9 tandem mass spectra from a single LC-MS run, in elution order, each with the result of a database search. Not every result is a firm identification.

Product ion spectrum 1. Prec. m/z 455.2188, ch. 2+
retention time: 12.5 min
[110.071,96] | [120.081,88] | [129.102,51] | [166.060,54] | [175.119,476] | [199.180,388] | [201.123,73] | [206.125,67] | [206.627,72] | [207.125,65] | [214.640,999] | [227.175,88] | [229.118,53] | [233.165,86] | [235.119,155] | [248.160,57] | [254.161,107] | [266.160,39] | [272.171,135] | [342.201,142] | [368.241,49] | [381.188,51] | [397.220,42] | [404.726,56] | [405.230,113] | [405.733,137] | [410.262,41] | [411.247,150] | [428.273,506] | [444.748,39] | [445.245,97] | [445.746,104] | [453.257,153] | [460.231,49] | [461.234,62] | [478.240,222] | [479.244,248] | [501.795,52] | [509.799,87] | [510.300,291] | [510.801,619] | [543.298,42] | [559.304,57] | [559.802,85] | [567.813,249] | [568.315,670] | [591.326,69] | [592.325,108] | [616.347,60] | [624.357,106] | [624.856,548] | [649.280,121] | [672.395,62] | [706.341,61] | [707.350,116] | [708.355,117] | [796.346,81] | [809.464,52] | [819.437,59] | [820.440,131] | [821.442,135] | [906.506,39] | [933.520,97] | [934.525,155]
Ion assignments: 120.08 imm(F); 129.10 y1-18; 233.17 a2; 248.16 y2; 649.28 y6; 796.35 y7
Candidate: LFNDGDTK
P(correct): 90%
Also possible: none found

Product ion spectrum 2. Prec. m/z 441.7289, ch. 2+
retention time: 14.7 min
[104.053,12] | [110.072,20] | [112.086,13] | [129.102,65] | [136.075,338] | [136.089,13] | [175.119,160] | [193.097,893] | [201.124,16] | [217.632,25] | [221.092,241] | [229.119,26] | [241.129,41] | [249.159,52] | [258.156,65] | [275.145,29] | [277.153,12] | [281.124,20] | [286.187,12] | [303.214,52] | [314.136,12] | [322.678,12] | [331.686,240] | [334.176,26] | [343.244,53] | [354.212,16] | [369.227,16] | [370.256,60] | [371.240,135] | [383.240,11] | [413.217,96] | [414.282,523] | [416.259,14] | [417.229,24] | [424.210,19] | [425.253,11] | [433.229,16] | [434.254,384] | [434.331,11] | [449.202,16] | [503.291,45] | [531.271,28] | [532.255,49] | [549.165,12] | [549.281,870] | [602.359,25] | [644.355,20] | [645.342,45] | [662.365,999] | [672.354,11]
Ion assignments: 104.05 imm(M); 112.09 imm(R-17); 136.08 imm(Y); 175.12 y1; 193.10 a2; 201.12 internal LD-28; 221.09 b2; 229.12 internal LD; 249.16 internal YL-28; 275.15 y4^2+; 277.15 internal YL; 286.19 y2-17; 303.21 y2; 322.68 y5-18^2+; 331.69 y5^2+; 334.18 b3; 413.22 y6^2+; 417.23 y3-17; 434.25 y3; 449.20 b4; 531.27 y4-18; 532.26 y4-17; 549.28 y4; 644.36 y5-18; 645.34 y5-17; 662.37 y5
Candidate: GYLDMKR
P(correct): 99%
Also possible: none found

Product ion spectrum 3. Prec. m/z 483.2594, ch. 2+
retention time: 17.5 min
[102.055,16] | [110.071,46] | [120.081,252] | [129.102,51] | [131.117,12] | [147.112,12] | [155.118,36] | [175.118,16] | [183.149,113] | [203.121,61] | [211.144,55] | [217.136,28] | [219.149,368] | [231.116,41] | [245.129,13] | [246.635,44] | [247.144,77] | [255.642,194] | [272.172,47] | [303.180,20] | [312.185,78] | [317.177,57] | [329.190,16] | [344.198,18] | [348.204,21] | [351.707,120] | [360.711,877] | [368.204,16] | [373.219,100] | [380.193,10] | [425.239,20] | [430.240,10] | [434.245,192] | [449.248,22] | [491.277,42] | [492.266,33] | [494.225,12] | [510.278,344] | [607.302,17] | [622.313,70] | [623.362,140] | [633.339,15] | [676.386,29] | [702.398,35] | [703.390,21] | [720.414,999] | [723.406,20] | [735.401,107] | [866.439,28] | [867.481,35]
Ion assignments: 129.10 y1-18; 147.11 y1; 203.12 a2; 231.12 b2; 344.20 b3; 368.20 y6^2+; 491.28 y4; 622.31 y5; 735.40 y6; 866.44 y7
Candidate: VMLMGMRK
P(correct): 90%
Also possible: none found
Looks chimeric with: VFPLHTPR/2 at m/z 483.78, with 175.12 y1; 247.14 b2; 272.17 y2; 373.22 y3; 510.28 y4; 623.36 y5; 720.41 y6; 867.48 y7

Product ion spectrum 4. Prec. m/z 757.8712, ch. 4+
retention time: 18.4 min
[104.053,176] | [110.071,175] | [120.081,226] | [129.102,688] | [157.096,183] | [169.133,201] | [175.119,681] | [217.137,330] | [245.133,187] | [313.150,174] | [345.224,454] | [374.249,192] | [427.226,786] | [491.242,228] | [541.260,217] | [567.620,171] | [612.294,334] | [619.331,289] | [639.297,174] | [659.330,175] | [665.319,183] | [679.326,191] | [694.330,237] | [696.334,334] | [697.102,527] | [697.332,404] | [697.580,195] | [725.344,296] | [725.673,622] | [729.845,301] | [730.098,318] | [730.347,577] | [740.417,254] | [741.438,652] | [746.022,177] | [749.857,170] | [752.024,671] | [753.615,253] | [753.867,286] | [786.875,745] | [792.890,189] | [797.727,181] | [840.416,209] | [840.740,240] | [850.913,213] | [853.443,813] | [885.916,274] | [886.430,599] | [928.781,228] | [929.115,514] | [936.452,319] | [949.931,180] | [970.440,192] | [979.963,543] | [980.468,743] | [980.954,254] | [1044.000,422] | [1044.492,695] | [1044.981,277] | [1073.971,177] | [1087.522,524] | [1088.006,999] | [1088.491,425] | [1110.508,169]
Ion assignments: 104.05 imm(M); 110.07 imm(H); 120.08 imm(F); 175.12 y1; 217.14 a2; 245.13 b2; 427.23 y7^2+; 491.24 y4; 567.62 y16^3+; 619.33 y5; 639.30 b6; 659.33 y19^3+; 694.33 y13^2+; 749.86 y14-17^2+; 753.62 precursor-17^4+; 753.87 precursor-17^4+ isotope; 786.88 y15^2+; 840.42 y24^3+; 850.91 y16^2+; 853.44 y7; 886.43 y17^2+; 928.78 y27^3+; 929.12 y27^3+ isotope; 979.96 y19-17^2+; 980.47 y19-17^2+ isotope; 1044.00 y20-18^2+; 1044.49 y20-17^2+; 1088.49 b22^2+; 1110.51 b11
Candidate: LMAGHELATEGFAKGQTGSSAMPHKMNAR
P(correct): 90%
Also possible: none found

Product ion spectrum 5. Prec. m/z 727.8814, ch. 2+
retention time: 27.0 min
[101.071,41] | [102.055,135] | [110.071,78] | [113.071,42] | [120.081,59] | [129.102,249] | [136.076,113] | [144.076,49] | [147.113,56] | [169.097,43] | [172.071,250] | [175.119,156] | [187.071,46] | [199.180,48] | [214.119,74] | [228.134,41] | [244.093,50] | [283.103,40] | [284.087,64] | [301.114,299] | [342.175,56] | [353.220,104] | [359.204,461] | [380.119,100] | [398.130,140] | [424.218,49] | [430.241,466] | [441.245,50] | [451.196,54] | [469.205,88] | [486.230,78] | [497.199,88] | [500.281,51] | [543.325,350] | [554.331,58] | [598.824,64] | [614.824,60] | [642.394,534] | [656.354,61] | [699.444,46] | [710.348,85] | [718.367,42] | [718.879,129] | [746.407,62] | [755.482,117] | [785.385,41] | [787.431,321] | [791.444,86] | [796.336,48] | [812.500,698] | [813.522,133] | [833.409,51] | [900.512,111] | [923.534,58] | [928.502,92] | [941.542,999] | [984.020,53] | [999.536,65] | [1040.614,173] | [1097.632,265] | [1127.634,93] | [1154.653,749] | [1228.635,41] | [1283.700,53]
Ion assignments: 102.06 imm(E); 144.08 a2; 169.10 internal AP; 172.07 b2; 175.12 y1; 187.07 internal GE; 214.12 internal GGV; 244.09 internal GEG; 283.10 b3-18; 284.09 b3-17; 301.11 b3; 342.18 y3-17; 359.20 y3; 398.13 b5-17; 430.24 y4; 497.20 b6-17; 543.33 y5; 642.39 y6; 718.88 precursor-18^2+; 755.48 y7; 812.50 y8; 923.53 y9-18; 941.54 y9; 1040.61 y10; 1097.63 y11; 1154.65 y12; 1283.70 y13
Candidate: NGEGGVEGIVLAPSR
P(correct): 99%
Also possible: none found

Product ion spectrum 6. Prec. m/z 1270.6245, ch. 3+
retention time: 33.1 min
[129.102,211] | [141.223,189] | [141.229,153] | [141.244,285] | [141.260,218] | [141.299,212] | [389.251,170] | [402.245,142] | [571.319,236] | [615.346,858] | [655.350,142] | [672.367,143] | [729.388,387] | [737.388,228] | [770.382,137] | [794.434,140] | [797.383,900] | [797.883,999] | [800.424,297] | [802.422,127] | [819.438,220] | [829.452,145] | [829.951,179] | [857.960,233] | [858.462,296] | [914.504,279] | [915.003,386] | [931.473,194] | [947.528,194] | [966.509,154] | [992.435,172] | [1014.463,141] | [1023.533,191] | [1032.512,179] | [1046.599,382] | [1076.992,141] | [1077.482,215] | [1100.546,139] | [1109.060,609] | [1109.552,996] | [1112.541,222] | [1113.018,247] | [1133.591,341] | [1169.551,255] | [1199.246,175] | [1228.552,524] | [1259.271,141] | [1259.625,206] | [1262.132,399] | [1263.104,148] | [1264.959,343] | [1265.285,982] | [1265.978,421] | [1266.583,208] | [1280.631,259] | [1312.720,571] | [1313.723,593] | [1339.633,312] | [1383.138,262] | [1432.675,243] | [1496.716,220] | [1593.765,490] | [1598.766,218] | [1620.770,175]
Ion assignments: 129.10 y1-18; 389.25 y3; 571.32 b5; 615.35 y5; 672.37 b6; 729.39 y6; 737.39 b14^2+; 797.38 y14^2+; 797.88 y14^2+ isotope; 800.42 y7; 819.44 b7; 829.45 b16^2+; 829.95 b16^2+ isotope; 857.96 b17^2+; 858.46 b17^2+ isotope; 914.50 b18^2+; 915.00 b18^2+ isotope; 931.47 y8; 947.53 b8; 1032.51 y9; 1046.60 b9; 1076.99 y20^2+; 1100.55 b22-17^2+; 1109.06 b22^2+; 1109.55 b22^2+ isotope; 1264.96 precursor-17^3+; 1265.29 precursor-17^3+ isotope; 1280.63 y11; 1496.72 y13; 1593.77 y14
Candidate: SKNQLTFKVSGPADIAGICNGDPTDFTTMANPENKK
P(correct): 99%
Also possible: none found

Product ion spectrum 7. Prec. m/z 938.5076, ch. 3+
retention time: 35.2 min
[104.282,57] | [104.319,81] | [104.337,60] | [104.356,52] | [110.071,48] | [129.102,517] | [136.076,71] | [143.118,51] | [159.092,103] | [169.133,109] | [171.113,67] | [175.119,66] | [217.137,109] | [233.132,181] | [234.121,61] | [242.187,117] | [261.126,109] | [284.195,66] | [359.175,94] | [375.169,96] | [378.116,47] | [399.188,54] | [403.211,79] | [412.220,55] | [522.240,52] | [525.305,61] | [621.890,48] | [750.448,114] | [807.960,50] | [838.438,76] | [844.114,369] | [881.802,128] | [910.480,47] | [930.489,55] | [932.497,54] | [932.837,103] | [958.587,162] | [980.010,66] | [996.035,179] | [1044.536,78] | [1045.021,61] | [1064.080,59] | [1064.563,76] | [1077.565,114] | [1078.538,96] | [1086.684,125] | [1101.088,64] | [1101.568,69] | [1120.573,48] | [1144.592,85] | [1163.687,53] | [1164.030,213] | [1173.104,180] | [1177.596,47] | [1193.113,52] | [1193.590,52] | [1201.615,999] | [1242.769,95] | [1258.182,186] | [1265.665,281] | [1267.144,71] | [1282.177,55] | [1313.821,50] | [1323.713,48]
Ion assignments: 143.12 a2; 171.11 b2; 175.12 y1; 284.20 b3; 403.21 y3; 844.11 y23^3+; 881.80 y24^3+; 932.50 precursor-18^3+; 932.84 precursor-17^3+; 980.01 y17^2+; 1044.54 y18^2+; 1101.09 y19^2+; 1144.59 y20^2+; 1173.10 y21^2+; 1193.11 y22-17^2+; 1201.62 y22^2+; 1265.67 y23^2+
Candidate: GLIKGGSLENAVVIRGEELMSKEPMR
P(correct): 90%
Also possible: none found
Looks chimeric with: MMDWAGVKGLAAKFPVR/2 at m/z 939.00, with 378.12 b3; 958.59 y9; 1086.68 y10; 1242.77 y12

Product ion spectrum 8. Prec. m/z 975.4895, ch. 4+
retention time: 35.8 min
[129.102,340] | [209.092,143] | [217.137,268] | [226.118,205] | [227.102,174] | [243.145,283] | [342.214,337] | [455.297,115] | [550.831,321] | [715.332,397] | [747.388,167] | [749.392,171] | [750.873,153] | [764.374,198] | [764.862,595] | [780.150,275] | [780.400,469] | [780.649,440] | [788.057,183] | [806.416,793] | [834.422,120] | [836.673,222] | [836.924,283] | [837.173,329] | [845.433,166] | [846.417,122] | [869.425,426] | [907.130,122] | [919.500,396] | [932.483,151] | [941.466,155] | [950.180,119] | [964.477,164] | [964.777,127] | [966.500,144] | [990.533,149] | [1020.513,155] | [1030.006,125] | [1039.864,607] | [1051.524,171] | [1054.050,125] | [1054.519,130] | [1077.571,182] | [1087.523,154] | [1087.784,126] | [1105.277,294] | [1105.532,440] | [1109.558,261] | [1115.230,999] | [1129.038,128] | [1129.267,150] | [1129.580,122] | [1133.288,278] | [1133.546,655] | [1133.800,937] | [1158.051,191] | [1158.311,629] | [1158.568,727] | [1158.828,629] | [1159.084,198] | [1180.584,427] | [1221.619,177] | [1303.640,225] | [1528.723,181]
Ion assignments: 217.14 a2; 749.39 y6; 806.42 y7; 869.43 b23^3+; 907.13 b24^3+; 919.50 y8; 941.47 b25^3+; 990.53 y9; 1054.05 b18^2+; 1077.57 y10; 1180.58 y11; 1303.64 b23^2+
Candidate: MLPEKTENRPVYVIGHQNPDTDAICSAIGNAEFLR
P(correct): 60%
Also possible: none found

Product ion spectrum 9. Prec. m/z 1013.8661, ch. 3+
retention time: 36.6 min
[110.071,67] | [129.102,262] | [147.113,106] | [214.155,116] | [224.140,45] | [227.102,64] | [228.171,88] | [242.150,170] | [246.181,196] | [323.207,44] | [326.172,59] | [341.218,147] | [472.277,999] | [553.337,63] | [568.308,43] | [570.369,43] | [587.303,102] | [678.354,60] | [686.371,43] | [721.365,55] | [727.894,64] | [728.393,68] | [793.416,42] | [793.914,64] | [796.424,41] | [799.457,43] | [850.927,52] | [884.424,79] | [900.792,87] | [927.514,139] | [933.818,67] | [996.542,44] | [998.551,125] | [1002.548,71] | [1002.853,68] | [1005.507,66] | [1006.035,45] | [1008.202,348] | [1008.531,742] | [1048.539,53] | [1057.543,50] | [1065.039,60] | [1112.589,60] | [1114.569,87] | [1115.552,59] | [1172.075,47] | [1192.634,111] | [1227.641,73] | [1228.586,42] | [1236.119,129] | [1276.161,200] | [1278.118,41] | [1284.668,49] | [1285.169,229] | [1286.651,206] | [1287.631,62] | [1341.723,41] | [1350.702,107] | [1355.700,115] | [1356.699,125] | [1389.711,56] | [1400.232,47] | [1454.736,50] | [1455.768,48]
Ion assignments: 110.07 imm(H); 129.10 y1-18; 147.11 y1; 214.16 a2; 224.14 b2-18; 227.10 internal PE; 228.17 y2-18; 242.15 b2; 246.18 y2; 323.21 b3-18; 326.17 internal PEV; 341.22 b3; 472.28 y4; 553.34 b5-17; 568.31 y11^2+; 587.30 y5; 678.35 y13^2+; 686.37 y6; 727.89 b14^2+; 728.39 b14^2+ isotope; 793.42 b15^2+; 793.91 b15^2+ isotope; 796.42 b8-17; 799.46 y7; 927.51 y9; 996.54 b10-17; 998.55 y10; 1005.51 y19-17^2+; 1192.63 y12; 1284.67 b25^2+; 1355.70 y13; 1356.70 y13 isotope
Candidate: QLVKTGADVTVLDNMVYGHAGALVDPEVK
P(correct): 99%
Also possible: none found

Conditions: The sample analysed here came from Akkermansia muciniphila ATCC BAA-835. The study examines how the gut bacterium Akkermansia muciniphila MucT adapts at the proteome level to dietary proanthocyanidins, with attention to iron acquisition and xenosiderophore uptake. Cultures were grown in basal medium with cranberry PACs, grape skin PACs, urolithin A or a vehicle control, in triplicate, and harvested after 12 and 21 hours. Recorded for this sample: strain: MucT (ATCC BAA-835); material: cells; medium: basal medium; treatment: vehicle control; time: 21 h. Proteins were subjected to digestion with trypsin. Fragment spectra were generated by HCD and measured on Orbitrap Exploris 480.